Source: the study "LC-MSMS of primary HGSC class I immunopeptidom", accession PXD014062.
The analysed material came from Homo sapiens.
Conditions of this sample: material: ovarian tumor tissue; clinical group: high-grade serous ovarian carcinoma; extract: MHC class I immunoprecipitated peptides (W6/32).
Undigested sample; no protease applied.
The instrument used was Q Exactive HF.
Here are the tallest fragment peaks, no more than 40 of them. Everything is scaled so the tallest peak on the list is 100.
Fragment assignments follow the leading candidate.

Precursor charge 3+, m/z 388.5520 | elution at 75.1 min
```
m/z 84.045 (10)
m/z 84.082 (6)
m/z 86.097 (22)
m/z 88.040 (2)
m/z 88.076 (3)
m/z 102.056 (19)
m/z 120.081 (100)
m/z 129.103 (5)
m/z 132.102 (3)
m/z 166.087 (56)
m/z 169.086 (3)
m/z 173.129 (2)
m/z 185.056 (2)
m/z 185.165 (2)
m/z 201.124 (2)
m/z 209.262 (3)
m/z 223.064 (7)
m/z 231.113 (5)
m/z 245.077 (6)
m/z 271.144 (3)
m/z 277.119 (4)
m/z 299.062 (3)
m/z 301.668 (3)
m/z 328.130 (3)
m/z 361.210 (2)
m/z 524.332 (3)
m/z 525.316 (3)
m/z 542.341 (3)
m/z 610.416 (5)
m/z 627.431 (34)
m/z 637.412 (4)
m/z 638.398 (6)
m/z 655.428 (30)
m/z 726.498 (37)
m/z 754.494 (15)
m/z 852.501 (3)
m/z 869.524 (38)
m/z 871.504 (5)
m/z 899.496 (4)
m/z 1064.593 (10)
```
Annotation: 166.087 is y1 +F; 542.341 is b5; 655.428 is b6 +L; 754.494 is b7 +V; 869.524 is b8 +D; 277.119 is y2-H2O; 524.332 is b5-H2O; 525.316 is b5-NH3; 637.412 is b6-H2O; 638.398 is b6-NH3; 852.501 is b8-NH3; 627.431 is a6; 726.498 is a7; 173.129 is int(SL-CO); 201.124 is int(SL); 245.077 is int(DE); 84.045 is immonium E-H2O; 84.082 is immonium K-NH3; 86.097 is immonium L/I; 88.040 is immonium D; 102.056 is immonium E; 120.081 is immonium F
Putative peptide: KRLGSLVDEF
Confidence: 0.99
Elemental formula: C52H86N14O16 | Monoisotopic mass: 1162.6346 Da | Mass error: -0.4 ppm | Matched intensity: 85% | Bond coverage: 5 of 9 | Taxon: Homo sapiens | Observed mass: 1162.634 Da